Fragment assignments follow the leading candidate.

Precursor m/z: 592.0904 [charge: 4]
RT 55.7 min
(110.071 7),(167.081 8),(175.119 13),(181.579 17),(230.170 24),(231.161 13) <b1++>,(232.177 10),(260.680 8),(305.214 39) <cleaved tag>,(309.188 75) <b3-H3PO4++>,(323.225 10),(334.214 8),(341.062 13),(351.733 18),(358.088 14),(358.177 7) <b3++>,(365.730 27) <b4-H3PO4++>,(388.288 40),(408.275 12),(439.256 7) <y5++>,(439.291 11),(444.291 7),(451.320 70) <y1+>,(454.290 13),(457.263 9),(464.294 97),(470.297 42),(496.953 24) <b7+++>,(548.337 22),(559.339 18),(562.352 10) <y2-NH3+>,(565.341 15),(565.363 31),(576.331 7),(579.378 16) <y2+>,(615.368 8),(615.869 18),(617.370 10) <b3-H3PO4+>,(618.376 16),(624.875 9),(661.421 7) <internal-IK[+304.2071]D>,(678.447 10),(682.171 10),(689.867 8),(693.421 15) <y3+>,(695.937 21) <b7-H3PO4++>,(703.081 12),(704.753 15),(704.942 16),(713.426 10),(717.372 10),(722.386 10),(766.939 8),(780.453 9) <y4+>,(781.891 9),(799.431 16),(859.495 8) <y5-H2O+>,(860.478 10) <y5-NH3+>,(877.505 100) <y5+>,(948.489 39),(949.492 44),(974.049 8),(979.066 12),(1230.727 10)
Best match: [+304.2071]-RSS[+79.9663]IIK[+304.2071]DPSNQK[+304.2071] - 0.90; alternatively [+304.2071]-RS[+79.9663]SIIK[+304.2071]DPSNQK[+304.2071] - 0.10
Molecular formula: C81[13C]21H177N22[15N]6O32P | Mass error: -1.0 ppm | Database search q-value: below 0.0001 | Source protein: Inactive phospholipase C-like protein 1 (PLCL1, Q15111) | Position in protein: 75-86 | Organism: Homo sapiens | Precursor neutral mass: 2364.332 Da

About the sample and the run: The sample originates from Homo sapiens. Conditions of this sample: material: cortical organoids. Proteins were subjected to digestion with trypsin. Instrument: Orbitrap Fusion Lumos, HCD.